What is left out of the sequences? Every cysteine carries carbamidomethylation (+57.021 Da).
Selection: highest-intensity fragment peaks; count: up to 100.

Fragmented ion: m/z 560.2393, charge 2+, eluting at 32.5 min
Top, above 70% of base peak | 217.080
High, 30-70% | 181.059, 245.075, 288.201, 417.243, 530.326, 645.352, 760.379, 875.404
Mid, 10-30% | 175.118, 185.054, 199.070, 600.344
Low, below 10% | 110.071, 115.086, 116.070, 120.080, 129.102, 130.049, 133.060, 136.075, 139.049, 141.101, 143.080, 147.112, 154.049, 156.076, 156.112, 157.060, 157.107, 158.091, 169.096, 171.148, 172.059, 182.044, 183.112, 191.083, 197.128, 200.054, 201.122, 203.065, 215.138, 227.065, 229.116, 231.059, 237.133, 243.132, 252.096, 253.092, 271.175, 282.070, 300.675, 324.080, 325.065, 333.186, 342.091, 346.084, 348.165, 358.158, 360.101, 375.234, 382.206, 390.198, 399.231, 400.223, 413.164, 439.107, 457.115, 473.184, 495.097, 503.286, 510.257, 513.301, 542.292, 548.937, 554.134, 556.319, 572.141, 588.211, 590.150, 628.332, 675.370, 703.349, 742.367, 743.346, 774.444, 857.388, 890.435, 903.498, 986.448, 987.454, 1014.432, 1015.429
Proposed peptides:
- DEDDDIELR	firm, 99%
PTMs: none
Precursor error: -7.8 ppm
Bonds covered: 7 of 8
From protein: Retrotransposon-derived protein PEG10 (PEG10, Q86TG7)
Observed mass: 1118.464 Da
Residues whose order the peaks leave open: D1-E2
Ions assigned: a_2 = 217.080 | y_7 = 875.404 | y_2 = 288.201 | y_4 = 530.326 | b_2 = 245.075 | y_5 = 645.352 | y_3 = 417.243 | y_6 = 760.379 | y_1 = 175.118 | internal-DDD = 346.084 | y_2-NH3 = 271.175 | y_3-H2O = 399.231 | internal-DI-CO = 201.122 | b_3 = 360.101 | b_2-H2O = 227.065 | y_1-NH3 = 158.091 | b_3-H2O = 342.091 | y_7-H2O = 857.388 | internal-DD = 231.059 | b_4-H2O = 457.115 | y_5-NH3 = 628.332 | y_6-NH3 = 743.346 | internal-IE = 243.132 | internal-DI = 229.116 | b_5-H2O = 572.141 | internal-IE-CO = 215.138 | internal-DDIE = 473.184 | y_1-H2O = 157.107 | b_5 = 590.150 | y_4-NH3 = 513.301 | internal-DIE = 358.158 | internal-DD-CO = 203.065 | y_6-H2O = 742.367

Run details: The sample comes from Homo sapiens. Fragmentation technique: HCD.